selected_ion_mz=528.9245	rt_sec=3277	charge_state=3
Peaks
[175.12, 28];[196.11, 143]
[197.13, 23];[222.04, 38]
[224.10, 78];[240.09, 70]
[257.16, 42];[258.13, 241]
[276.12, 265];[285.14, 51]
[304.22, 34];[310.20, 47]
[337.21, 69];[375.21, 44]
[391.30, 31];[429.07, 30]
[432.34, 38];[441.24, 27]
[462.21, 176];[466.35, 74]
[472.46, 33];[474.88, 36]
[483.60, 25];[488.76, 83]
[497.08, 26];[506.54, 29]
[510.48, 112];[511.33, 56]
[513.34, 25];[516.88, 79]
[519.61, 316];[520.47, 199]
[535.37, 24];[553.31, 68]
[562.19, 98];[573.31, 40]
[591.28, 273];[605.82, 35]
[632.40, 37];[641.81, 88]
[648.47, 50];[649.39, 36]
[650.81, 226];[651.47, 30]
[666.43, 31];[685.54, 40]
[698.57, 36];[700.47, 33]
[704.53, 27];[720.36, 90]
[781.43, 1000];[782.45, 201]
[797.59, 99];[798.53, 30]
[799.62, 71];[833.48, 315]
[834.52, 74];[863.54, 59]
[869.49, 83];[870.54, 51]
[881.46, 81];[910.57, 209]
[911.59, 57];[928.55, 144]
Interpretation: (+57.02)-NIIHGSDSLESAER
Probability correct: 70%
Measured neutral mass: 1583.752 Da
Matched peaks: y1 = 175.12 | a2 = 257.16 | b2 = 285.14 | y2 = 304.22 | y3 = 375.21 | b8^2 = 441.24 | y4 = 462.21 | b4 = 535.37 | b10^2 = 562.19 | y5-H2O = 573.31 | y5 = 591.28 | b11^2 = 605.82 | b12^2 or y12-H2O^2 = 641.81 | y12^2 = 650.81 | b8 = 881.46

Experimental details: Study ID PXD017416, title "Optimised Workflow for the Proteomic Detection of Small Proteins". Taxon: Bacillus subtilis subsp. subtilis str. 168. The sample: strain: 168 trp+; material: cells; extract: trypsin digest; method: LTQ Orbitrap Elite, CID. The protease used was trypsin. The fragments were produced by CID. MS2 resolution: low (0.5 m/z tolerance).